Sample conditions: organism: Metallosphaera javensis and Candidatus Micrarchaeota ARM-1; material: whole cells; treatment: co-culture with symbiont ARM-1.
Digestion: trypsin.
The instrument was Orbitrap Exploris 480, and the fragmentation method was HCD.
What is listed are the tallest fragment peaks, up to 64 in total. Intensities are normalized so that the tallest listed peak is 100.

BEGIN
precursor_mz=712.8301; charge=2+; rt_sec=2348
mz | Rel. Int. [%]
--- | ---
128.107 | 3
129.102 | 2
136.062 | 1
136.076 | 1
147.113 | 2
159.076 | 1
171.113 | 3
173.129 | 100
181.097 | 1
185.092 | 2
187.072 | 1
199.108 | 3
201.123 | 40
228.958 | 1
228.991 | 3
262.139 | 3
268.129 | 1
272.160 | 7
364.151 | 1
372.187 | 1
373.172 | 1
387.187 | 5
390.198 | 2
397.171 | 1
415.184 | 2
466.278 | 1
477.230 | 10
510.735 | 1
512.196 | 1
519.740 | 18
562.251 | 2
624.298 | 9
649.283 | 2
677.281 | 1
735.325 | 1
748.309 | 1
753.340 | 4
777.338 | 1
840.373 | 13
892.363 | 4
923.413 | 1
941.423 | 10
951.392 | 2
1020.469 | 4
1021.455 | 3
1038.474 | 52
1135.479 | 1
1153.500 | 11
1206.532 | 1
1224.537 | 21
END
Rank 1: SIADPTSEFSQDK
Est. probability: 99%
Calculated monoisotopic mass: 1423.6467 Da
Mass error: -0.7 ppm
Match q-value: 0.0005
Precursor neutral mass: 1423.646 Da
Interpreted peaks: y1-H2O (129.102), y1 (147.113), internal AD-CO (159.076), internal PT-CO (171.113), a2 (173.129), internal PT-H2O (181.097), internal AD (187.072), internal PT (199.108), b2 (201.123), y2 (262.139), b3 (272.160), internal SEF (364.151), y3-H2O (372.187), y3-NH3 (373.172), b4 (387.187), y3 (390.198), internal PTSE (415.184), y4 (477.230), y9-H2O²⁺ (510.735), y9²⁺ (519.740), internal PTSEF (562.251), y5 (624.298), internal PTSEFS (649.283), y6-H2O (735.325), y6 (753.340), y7 (840.373), y8-H2O (923.413), y8 (941.423), y9-H2O (1020.469), y9-NH3 (1021.455), y9 (1038.474), y10 (1153.500), y11-H2O (1206.532), y11 (1224.537)